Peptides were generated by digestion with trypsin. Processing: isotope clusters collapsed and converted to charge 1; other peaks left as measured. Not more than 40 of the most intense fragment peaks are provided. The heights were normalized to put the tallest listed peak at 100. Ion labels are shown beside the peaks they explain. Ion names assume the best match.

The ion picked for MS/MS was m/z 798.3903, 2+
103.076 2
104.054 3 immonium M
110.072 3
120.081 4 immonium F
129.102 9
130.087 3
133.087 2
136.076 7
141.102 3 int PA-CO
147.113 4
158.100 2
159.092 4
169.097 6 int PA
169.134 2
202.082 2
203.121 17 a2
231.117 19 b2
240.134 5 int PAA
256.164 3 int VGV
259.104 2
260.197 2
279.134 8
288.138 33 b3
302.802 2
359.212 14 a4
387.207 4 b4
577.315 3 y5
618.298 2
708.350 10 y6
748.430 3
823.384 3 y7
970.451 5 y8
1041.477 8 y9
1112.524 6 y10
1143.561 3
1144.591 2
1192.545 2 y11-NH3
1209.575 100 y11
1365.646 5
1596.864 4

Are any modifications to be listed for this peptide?
No, none to report.

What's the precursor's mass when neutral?
Applying (m/z − 1.00728) × 2 yields 1594.766 Da.

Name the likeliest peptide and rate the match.
MVGVPAAFDMMLTGR - 99%

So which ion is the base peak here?
The m/z 1209.575 peak is y11, meaning the last 11 residues (PAAFDMMLTGR), charge 1+.